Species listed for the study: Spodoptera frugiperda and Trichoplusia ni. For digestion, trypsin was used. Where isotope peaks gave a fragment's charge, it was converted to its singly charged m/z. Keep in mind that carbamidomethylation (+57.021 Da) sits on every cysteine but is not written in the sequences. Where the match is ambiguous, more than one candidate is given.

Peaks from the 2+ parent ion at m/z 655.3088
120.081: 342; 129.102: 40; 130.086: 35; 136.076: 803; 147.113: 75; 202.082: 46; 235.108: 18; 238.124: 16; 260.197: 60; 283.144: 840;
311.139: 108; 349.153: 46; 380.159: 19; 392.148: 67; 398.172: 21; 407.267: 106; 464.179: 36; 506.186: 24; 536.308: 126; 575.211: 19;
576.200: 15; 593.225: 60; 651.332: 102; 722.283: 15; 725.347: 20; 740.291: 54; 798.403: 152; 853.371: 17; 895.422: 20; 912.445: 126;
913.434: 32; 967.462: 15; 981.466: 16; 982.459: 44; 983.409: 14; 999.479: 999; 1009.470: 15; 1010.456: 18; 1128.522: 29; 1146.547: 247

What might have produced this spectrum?
YFSNFDEFLK
Confidence in the match: 99%

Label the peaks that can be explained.
mz,ion
999.479,y8
283.144,a2
136.076,imm. Y
120.081,imm. F
1146.547,y9
798.403,y6
536.308,y4
912.445,y7
311.139,b2
407.267,y3
651.332,y5
147.113,y1
392.148,internal FDE
260.197,y2
202.082,internal SN
349.153,internal FSN
982.459,y8-17
129.102,y1-18
464.179,internal SNFD
130.086,y1-17
506.186,internal NFDE
398.172,b3
895.422,y7-17
380.159,b3-18
235.108,internal FS
981.466,y8-18

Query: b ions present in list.
b2 and b3.

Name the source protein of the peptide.
Bifunctional arginine demethylase and lysyl-hydroxylase PSR (LOC113501895, A0A7E5WFT0, Trichoplusia ni), residues 37 to 46.

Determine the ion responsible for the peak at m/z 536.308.
m/z 536.308 is due to y4, that is, the last 4 residues (EFLK), charge 1+.

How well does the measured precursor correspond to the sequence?
The calculated m/z is 655.3086, so the error is +0.3 ppm.